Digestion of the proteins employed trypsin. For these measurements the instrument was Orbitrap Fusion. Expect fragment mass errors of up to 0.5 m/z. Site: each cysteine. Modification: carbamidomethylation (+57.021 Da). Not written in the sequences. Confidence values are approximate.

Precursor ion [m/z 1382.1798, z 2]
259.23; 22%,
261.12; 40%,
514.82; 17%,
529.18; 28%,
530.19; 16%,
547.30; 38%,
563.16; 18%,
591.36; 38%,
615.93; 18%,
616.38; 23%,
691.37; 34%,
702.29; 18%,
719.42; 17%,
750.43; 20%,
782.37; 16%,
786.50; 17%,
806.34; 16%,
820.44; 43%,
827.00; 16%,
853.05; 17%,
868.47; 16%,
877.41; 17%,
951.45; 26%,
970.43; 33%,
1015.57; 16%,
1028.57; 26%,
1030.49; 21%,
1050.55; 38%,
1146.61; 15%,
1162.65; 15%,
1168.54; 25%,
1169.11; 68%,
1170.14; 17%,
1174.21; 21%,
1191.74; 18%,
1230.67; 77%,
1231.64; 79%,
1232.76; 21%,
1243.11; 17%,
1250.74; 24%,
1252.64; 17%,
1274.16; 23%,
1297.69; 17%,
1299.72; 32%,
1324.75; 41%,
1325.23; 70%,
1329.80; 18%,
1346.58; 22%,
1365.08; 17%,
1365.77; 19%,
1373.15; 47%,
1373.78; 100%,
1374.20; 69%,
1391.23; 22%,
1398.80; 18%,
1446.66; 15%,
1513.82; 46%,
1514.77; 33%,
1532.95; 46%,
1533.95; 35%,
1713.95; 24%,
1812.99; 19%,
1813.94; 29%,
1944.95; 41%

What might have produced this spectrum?
DTSIGVRPSETGVVDTVVMTQSNEGGK (confidence 99%)

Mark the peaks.
y24++ = 1230.67, p-H2O++ = 1373.15, b15 = 1513.82, y8 = 820.44, y26++ = 1324.75, y3 = 261.12, y6 = 591.36, y10 = 1050.55, b15 isotope = 1514.77, b13 = 1299.72, y9 = 951.45, y12 = 1250.74, b17 = 1713.95, y25++ = 1274.16, y23++ = 1174.21, b18 = 1812.99, y13 = 1365.77, y7-NH3 = 702.29, b14 = 1398.80, y7 = 719.42, y15++ = 782.37, y14-H2O = 1446.66

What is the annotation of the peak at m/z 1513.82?
At m/z 1513.82 the ion is b15, which denotes the first 15 residues (DTSIGVRPSETGVVD), charge 1+.